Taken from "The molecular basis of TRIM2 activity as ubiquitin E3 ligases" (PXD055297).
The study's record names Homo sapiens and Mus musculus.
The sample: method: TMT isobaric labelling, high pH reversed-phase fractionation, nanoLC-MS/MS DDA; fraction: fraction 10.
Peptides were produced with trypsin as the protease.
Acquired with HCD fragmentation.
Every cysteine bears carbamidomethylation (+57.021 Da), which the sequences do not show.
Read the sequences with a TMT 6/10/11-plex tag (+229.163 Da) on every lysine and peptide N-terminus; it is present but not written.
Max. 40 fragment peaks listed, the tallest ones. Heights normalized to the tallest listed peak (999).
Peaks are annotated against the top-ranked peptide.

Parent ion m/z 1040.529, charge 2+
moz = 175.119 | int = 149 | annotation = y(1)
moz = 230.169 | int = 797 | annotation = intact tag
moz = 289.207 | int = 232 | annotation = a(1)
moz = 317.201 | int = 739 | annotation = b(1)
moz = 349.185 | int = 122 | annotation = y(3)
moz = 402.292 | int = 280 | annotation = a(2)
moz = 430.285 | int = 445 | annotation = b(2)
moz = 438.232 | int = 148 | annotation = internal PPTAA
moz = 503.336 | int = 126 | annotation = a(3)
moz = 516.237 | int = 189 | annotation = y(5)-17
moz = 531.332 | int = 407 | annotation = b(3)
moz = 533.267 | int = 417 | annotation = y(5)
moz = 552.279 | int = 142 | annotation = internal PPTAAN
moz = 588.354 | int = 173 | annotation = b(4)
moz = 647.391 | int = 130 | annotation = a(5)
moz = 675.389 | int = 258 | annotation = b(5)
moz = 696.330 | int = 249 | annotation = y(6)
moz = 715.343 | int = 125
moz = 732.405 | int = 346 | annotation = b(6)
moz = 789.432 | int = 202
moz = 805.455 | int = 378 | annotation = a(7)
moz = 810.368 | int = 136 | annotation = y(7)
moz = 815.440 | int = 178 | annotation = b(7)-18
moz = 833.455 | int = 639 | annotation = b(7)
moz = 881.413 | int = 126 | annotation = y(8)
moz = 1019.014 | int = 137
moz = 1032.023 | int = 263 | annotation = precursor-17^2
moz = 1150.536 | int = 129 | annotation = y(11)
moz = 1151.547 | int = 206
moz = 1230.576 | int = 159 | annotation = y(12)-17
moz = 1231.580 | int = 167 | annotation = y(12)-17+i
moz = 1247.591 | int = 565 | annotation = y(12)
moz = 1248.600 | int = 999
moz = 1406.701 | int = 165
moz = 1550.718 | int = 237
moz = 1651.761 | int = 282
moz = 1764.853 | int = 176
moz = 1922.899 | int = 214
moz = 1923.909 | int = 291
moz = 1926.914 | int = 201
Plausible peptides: {"SLTGSGTPPTAANYPSSSR": "near certain"}
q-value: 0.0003 | Neutral mass: 2079.043 Da | Specificity: one end was not made by the enzyme